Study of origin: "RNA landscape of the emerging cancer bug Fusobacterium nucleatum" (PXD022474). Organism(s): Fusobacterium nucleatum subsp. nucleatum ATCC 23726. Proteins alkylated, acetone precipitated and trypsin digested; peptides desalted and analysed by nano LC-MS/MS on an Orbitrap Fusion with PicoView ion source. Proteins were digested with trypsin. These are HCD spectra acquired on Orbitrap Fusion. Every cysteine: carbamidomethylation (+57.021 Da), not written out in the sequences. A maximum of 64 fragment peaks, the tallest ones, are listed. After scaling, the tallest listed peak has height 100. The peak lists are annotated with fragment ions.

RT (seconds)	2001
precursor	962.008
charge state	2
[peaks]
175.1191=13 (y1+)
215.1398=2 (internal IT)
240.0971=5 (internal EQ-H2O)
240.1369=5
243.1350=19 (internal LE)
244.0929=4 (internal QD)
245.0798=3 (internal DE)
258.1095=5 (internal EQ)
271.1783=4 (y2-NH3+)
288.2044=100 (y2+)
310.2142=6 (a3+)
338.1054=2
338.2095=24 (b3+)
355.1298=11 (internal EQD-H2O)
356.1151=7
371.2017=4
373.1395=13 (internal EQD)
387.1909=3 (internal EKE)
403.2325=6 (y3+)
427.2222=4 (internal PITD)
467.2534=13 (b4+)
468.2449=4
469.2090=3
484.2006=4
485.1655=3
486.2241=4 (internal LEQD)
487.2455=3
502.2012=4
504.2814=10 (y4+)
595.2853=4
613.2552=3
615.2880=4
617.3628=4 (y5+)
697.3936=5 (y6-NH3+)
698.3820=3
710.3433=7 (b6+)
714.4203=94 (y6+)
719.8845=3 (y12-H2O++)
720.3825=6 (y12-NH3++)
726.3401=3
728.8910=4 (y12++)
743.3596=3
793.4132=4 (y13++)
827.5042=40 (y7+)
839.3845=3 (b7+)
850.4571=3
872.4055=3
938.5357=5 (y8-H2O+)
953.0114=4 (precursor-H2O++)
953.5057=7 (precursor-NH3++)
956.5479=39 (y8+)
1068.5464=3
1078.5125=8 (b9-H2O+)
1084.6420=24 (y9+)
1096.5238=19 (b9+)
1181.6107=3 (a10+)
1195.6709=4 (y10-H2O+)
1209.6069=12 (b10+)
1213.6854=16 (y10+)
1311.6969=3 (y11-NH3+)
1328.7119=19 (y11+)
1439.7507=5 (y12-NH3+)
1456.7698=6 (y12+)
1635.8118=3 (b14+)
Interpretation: [-17.0265]-QLLEQDEKELPITDLR - secure, 99%
Calculated mass: 1921.9997 Da | Explained intensity: 90%